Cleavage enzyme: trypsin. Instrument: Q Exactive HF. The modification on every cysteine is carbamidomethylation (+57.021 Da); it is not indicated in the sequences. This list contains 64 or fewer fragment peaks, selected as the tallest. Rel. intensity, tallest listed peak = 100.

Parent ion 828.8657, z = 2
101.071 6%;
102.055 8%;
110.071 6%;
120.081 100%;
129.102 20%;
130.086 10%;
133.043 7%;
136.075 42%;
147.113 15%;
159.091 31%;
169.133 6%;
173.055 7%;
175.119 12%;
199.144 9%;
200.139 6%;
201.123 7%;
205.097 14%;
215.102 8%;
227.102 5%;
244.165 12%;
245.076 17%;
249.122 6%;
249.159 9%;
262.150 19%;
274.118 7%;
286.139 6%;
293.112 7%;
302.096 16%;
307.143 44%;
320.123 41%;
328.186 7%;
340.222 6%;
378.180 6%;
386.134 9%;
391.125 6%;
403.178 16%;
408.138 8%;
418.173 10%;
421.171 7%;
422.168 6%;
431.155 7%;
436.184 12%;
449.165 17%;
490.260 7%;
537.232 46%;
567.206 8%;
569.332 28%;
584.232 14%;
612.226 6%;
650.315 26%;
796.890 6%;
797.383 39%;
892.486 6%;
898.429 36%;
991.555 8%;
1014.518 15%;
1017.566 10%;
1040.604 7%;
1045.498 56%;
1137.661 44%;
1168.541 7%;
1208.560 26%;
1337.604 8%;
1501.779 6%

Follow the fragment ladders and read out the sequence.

Precursor (2+) at m/z 828.8657: neutral mass 1655.717 Da.

For the y series, read from the C-terminus and start from water plus a proton (19.018):
y1 147.113: +128.095 = K
y2 307.143: +160.030 = C(+57.02)
y3 436.184: +129.041 = E
y4 537.232: +101.048 = T
y5 650.315: +113.083 = L/I
y6 797.383: +147.068 = F
y7 898.429: +101.046 = T
y8 1045.498: +147.069 = F
y9 1208.560: +163.062 = Y
y10 1337.604: +129.044 = E
Final y -> MH+: 319.12 = an unassigned stretch

b series from the N-terminal end, starting value H+ (1.007):
b2 205.097: +204.090 = a gap that may be F + G (this step gives no order)
b3 320.123: +115.026 = D
b4 449.165: +129.042 = E
b5 612.226: +163.061 = Y

Partial sequence: <204.090>DEYFTFLTECK. Leu and Ile weigh the same, so both are written L.

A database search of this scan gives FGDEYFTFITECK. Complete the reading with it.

204.090 Da is FG, whose residues add up to 204.090.
Whole peptide: calculated 1655.718 Da, measured 1655.717.

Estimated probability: 99%
Peak assignments: imm E (102.055) | imm F (120.081) | y1-18 (129.102) | y1-17 (130.086) | imm C(cam) (133.043) | imm Y (136.075) | y1 (147.113) | internal GD (173.055) | b2 (205.097) | internal DE (245.076) | internal FT (249.122) | internal EY (293.112) | internal GDE (302.096) | y2 (307.143) | b3 (320.123) | internal TEC (391.125) | internal DEY (408.138) | y3-18 (418.173) | a4 (421.171) | b4-18 (431.155) | y3 (436.184) | b4 (449.165) | y4 (537.232) | a5 (584.232) | b5 (612.226) | y5 (650.315) | y6 (797.383) | y7 (898.429) | y8 (1045.498) | y9 (1208.560) | y10 (1337.604)